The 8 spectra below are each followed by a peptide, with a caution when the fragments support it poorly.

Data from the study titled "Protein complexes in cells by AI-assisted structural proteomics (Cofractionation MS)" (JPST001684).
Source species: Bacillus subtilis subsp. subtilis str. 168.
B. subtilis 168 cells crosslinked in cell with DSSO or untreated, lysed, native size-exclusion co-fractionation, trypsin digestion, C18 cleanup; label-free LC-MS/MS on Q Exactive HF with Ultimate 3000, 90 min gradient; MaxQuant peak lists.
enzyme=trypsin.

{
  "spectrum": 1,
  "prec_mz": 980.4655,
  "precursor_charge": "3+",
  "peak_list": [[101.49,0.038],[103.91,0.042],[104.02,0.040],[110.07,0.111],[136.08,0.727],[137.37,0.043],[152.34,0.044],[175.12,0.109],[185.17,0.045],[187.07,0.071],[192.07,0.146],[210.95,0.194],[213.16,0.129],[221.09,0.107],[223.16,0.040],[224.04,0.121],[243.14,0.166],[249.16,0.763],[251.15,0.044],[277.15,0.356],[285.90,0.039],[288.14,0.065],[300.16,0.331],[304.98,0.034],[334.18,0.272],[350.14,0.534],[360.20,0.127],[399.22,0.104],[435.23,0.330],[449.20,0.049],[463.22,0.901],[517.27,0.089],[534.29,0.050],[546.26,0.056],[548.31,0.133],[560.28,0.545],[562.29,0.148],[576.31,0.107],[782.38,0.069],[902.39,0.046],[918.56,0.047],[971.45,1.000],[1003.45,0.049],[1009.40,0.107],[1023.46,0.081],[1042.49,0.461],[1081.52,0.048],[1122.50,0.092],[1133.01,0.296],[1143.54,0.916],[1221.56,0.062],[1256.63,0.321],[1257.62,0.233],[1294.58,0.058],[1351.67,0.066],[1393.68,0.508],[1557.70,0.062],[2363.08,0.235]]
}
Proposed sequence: IYGEIVGYGSTGDAYHITAPAQDGE[+14.0157]GGAR (35%)
Peak assignments:
| m/z | ion |
|---|---|
| 175.12 | y_1 |
| 360.20 | y_4 |
| 560.28 | y_6 |
| 971.45 | y_10 |
| 1042.49 | y_11 |
| 1143.54 | y_12 |
| 1256.63 | y_13 |
| 1393.68 | y_14 |
| 1133.01 | y_23^2 |
| 277.15 | b_2 |
| 334.18 | b_3 |
| 463.22 | b_4 |
| 576.31 | b_5 |
| 2363.08 | b_23-NH3 |
| 249.16 | a_2 |
| 435.23 | a_4 |
| 548.31 | a_5 |
| 185.17 | IV-CO internal |
| 187.07 | GE internal |
| 213.16 | IV internal |
| 221.09 | YG internal |
| 223.16 | HI-CO internal |
| 243.14 | EI internal |
| 251.15 | HI internal |
| 300.16 | GEI internal |
| 350.14 | YGE internal |
| 399.22 | GEIV internal |
| 110.07 | imm(H) |
| 136.08 | imm(Y) |

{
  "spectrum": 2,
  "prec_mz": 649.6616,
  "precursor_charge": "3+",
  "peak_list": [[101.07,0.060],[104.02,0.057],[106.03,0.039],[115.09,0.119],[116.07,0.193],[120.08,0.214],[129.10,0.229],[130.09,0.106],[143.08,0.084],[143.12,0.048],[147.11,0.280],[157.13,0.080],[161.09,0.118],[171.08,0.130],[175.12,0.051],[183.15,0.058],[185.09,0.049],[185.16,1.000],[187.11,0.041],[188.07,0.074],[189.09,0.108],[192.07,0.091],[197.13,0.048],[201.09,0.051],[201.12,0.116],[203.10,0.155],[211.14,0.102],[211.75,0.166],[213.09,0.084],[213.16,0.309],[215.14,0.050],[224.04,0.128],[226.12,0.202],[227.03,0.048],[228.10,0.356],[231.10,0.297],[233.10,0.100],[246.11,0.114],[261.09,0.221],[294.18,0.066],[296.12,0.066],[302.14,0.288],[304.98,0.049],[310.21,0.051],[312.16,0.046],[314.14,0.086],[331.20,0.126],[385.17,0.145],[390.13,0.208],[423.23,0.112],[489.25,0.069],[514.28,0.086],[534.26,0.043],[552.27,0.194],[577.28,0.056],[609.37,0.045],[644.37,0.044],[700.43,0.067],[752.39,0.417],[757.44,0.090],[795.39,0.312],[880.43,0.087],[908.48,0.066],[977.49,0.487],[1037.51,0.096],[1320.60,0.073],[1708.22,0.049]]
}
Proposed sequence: no confident match

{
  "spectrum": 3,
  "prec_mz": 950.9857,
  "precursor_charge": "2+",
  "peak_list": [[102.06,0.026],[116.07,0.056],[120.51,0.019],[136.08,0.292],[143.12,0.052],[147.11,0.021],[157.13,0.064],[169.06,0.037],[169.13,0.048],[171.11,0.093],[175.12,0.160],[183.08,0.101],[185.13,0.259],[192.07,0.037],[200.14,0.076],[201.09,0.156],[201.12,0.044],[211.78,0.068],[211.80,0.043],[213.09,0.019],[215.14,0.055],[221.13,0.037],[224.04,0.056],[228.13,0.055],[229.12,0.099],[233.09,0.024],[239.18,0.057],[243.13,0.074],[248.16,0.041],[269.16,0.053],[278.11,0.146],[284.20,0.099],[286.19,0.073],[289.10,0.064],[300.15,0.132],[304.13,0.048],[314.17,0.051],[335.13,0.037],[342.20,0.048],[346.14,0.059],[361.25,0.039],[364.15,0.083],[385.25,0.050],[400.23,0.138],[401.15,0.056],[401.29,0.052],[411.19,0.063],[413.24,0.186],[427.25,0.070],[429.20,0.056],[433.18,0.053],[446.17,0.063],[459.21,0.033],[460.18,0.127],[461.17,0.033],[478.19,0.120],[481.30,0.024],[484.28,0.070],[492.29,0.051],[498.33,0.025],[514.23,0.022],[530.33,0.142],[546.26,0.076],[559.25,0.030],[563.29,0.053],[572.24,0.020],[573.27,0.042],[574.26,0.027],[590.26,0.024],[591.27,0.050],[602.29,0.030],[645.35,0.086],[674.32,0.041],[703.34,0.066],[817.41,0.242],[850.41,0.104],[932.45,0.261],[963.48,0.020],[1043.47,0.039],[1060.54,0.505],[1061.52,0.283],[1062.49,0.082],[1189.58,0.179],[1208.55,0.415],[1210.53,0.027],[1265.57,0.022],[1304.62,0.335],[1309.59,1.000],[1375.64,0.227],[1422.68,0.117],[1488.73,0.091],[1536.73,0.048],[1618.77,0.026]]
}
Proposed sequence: IAVELADEPIFTSDNPR[+14.0157] (65%)
Peak assignments:
| m/z | ion |
|---|---|
| 286.19 | y_2 |
| 400.23 | y_3 |
| 602.29 | y_5 |
| 703.34 | y_6 |
| 850.41 | y_7 |
| 963.48 | y_8 |
| 1060.54 | y_9 |
| 1189.58 | y_10 |
| 1304.62 | y_11 |
| 1375.64 | y_12 |
| 1488.73 | y_13 |
| 185.13 | b_2 |
| 284.20 | b_3 |
| 413.24 | b_4 |
| 269.16 | y_2-NH3 |
| 157.13 | a_2 |
| 300.15 | AVE internal |
| 314.17 | ELA internal |
| 342.20 | VEL internal |
| 429.20 | ELAD internal |
| 102.06 | imm(E) |

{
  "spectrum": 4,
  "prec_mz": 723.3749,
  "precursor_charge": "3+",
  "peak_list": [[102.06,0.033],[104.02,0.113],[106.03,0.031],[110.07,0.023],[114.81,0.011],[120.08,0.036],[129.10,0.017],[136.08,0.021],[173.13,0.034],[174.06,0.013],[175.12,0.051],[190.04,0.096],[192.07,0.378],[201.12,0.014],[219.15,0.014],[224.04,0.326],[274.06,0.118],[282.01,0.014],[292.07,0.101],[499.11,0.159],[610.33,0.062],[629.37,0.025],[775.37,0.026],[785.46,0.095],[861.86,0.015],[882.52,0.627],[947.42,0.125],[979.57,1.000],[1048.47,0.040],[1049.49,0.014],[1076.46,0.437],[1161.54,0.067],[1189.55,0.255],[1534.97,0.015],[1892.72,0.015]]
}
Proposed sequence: VFNRE[+14.0157]DGDELPPGVNQLVR (15%); else VFNR[+14.0157]EDGDELPPGVNQLVR (10%); else VFNRED[+14.0157]GDELPPGVNQLVR (10%)
The peaks do not settle the modification site.
Peak assignments for the leading candidate:
| m/z | ion |
|---|---|
| 175.12 | y_1 |
| 629.37 | y_5 |
| 785.46 | y_7 |
| 882.52 | y_8 |
| 979.57 | y_9 |
| 775.37 | b_6 |
| 947.42 | b_8 |
| 1076.46 | b_9 |
| 1189.55 | b_10 |
| 219.15 | a_2 |
| 1048.47 | a_9 |
| 102.06 | imm(E) |
| 120.08 | imm(F) |

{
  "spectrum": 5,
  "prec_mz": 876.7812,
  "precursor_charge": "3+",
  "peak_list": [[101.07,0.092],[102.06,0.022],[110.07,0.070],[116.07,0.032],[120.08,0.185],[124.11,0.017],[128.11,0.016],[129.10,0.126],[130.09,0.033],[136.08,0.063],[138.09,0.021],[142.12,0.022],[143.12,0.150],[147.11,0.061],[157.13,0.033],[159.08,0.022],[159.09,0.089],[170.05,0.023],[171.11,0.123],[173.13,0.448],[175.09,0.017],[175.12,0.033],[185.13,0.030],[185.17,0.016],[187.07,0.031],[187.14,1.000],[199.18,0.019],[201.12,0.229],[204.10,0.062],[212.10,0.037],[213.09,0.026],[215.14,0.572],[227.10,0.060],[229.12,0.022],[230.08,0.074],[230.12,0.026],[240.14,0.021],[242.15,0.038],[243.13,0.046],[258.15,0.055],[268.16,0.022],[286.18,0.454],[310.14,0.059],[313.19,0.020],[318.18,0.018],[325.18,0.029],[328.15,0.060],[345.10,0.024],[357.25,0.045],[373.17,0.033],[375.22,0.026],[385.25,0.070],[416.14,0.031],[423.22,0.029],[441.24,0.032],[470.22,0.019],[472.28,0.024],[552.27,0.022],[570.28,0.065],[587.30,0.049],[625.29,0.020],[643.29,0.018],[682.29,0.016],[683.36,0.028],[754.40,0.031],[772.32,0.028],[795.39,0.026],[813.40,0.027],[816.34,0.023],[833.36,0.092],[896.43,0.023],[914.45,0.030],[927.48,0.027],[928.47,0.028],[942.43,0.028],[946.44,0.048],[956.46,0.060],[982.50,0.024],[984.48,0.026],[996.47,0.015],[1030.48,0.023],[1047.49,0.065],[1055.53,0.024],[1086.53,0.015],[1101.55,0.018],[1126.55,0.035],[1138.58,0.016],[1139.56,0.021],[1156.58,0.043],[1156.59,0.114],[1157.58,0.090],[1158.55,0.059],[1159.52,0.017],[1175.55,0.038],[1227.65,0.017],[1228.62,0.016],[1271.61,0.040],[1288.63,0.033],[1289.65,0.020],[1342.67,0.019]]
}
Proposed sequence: TIAVSDPETIELAIQTLKE[+14.0157]ENDNA (40%); else TIAVSDPETIELAIQTLKEE[+14.0157]NDNA (40%); else TIAVSDPETIELAIQTLKEEND[+14.0157]NA (5%)
The peaks do not settle the modification site.
Peak assignments for the leading candidate:
| m/z | ion |
|---|---|
| 204.10 | y_2 |
| 833.36 | y_7 |
| 946.44 | y_8 |
| 1047.49 | y_9 |
| 1175.55 | y_10 |
| 1288.63 | y_11 |
| 215.14 | b_2 |
| 286.18 | b_3 |
| 385.25 | b_4 |
| 472.28 | b_5 |
| 587.30 | b_6 |
| 813.40 | b_8 |
| 914.45 | b_9 |
| 1156.58 | b_11 |
| 187.07 | y_2-NH3 |
| 416.14 | y_4-NH3 |
| 816.34 | y_7-NH3 |
| 1030.48 | y_9-NH3 |
| 1271.61 | y_11-NH3 |
| 1342.67 | y_12-NH3 |
| 268.16 | b_3-H2O |
| 795.39 | b_8-H2O |
| 896.43 | b_9-H2O |
| 1138.58 | b_11-H2O |
| 187.14 | a_2 |
| 357.25 | a_4 |
| 143.12 | AV-CO internal |
| 157.13 | IA-CO internal |
| 171.11 | AV internal |
| 185.13 | IA internal |
| 212.10 | QT-H2O internal |
| 213.09 | DP internal |
| 227.10 | PE internal |
| 230.08 | ND internal |
| 230.12 | QT internal |
| 240.14 | AVS-H2O internal |
| 242.15 | IQ internal |
| 243.13 | IE internal |
| 258.15 | AVS internal |
| 310.14 | PET-H2O internal |
| 313.19 | AIQ internal |
| 328.15 | PET internal |
| 373.17 | AVSD internal |
| 441.24 | PETI internal |
| 570.28 | PETIE internal |
| 683.36 | PETIEL internal |
| 101.07 | imm(Q) |
| 102.06 | imm(E) |

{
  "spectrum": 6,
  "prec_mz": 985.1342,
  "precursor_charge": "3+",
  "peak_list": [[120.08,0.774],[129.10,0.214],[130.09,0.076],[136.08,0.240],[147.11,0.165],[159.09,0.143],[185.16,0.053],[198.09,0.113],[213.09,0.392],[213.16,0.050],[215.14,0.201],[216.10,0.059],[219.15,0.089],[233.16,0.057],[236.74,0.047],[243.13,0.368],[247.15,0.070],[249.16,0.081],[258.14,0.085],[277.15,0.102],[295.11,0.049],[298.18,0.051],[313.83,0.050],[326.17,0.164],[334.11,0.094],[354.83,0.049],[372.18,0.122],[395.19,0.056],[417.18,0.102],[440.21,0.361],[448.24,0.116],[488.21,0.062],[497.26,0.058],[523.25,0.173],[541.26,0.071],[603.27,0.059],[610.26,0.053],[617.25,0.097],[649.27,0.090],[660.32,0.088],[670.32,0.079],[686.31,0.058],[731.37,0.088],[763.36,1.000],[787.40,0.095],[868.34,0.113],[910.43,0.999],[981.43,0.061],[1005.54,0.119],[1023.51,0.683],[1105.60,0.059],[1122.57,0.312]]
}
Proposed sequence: IEESDMYLYPDLNTFVIFPW[+31.9898]TAEK (40%)
Peak assignments:
| m/z | ion |
|---|---|
| 147.11 | y_1 |
| 448.24 | y_4 |
| 763.36 | y_6 |
| 910.43 | y_7 |
| 1023.51 | y_8 |
| 1122.57 | y_9 |
| 243.13 | b_2 |
| 372.18 | b_3 |
| 868.34 | b_7 |
| 981.43 | b_8 |
| 129.10 | y_1-H2O |
| 130.09 | y_1-NH3 |
| 258.14 | y_2-H2O |
| 649.27 | y_5-NH3 |
| 215.14 | a_2 |
| 185.16 | VI-CO internal |
| 198.09 | NT-H2O internal |
| 213.09 | PD internal |
| 213.16 | VI internal |
| 216.10 | NT internal |
| 249.16 | YL-CO internal |
| 277.15 | YL internal |
| 295.11 | MY internal |
| 326.17 | PDL internal |
| 334.11 | SDM internal |
| 417.18 | PW[+31.9898]T internal |
| 440.21 | PDLN internal |
| 488.21 | PW[+31.9898]TA internal |
| 541.26 | PDLNT internal |
| 617.25 | PW[+31.9898]TAE internal |
| 120.08 | imm(F) |
| 136.08 | imm(Y) |
| 159.09 | imm(W) |

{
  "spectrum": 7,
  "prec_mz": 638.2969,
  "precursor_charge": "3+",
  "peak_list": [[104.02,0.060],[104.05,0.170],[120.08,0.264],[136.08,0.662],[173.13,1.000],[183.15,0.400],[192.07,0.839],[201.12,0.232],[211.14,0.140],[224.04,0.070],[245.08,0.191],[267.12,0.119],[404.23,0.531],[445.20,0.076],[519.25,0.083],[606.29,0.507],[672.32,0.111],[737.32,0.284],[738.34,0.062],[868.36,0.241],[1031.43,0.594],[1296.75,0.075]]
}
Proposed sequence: SLDELNPIYMMSDSGAR[+14.0157] (80%); else SLDELNPIYMMSD[+14.0157]SGAR (5%)
The peaks do not settle the modification site.
Peak assignments for the leading candidate:
| m/z | ion |
|---|---|
| 404.23 | y_4 |
| 519.25 | y_5 |
| 606.29 | y_6 |
| 737.32 | y_7 |
| 868.36 | y_8 |
| 1031.43 | y_9 |
| 201.12 | b_2 |
| 672.32 | b_6 |
| 173.13 | a_2 |
| 183.15 | PI-CO internal |
| 211.14 | PI internal |
| 245.08 | DE internal |
| 104.05 | imm(M) |
| 136.08 | imm(Y) |

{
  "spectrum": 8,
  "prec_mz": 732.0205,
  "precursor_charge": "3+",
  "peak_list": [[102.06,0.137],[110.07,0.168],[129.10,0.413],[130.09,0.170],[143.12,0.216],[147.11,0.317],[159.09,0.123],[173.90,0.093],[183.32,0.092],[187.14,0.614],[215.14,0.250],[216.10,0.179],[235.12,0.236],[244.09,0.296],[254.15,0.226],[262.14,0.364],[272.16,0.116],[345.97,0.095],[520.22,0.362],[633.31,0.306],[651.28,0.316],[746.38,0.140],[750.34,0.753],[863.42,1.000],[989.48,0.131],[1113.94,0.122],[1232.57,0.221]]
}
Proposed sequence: unknown